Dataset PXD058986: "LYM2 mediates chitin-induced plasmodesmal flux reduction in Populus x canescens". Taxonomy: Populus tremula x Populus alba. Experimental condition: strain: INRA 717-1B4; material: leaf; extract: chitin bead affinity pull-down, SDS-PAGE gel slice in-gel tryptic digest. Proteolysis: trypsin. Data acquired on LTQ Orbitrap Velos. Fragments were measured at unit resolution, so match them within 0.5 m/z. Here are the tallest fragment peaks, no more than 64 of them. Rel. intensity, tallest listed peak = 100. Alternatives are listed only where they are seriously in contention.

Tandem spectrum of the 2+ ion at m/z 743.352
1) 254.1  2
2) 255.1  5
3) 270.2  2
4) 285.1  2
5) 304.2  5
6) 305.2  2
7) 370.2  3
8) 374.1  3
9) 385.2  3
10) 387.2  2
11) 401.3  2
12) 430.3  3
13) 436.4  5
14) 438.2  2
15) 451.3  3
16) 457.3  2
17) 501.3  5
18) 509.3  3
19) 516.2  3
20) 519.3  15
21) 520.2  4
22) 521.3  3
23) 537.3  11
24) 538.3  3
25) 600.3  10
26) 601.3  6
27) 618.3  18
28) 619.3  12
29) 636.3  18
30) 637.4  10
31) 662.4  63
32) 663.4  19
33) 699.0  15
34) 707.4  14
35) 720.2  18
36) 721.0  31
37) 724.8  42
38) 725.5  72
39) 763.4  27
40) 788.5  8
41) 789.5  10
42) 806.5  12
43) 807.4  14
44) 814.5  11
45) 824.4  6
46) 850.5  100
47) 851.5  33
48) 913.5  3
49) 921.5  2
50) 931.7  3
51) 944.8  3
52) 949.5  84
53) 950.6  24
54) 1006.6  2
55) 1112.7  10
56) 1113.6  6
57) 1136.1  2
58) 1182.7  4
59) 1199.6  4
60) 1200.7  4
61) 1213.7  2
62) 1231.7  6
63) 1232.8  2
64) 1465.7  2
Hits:
  ATNSYVSTPNFER: 0.99
Molecular formula: C64H96N18O23 | Monoisotopic mass: 1484.6896 Da | Share of listed intensity explained: 63%
Fragment ions: {"270.2": "b(3)-NH3", "304.2": "y(2)", "374.1": "b(4)", "451.3": "y(3)", "509.3": "a(5)", "519.3": "b(5)-H2O", "537.3": "b(5)", "538.3": "b(5) 13C", "600.3": "y(10) 2+", "618.3": "b(6)-H2O", "636.3": "b(6)", "637.4": "b(6) 13C", "662.4": "y(5)", "663.4": "y(5) 13C", "699.0": "y(12)-H2O 2+", "763.4": "y(6)", "806.5": "b(8)-H2O", "807.4": "b(8)-NH3", "824.4": "b(8)", "850.5": "y(7)", "851.5": "y(7) 13C", "921.5": "b(9)", "949.5": "y(8)", "950.6": "y(8) 13C", "1112.7": "y(9)", "1113.6": "y(9) 13C", "1199.6": "y(10)"}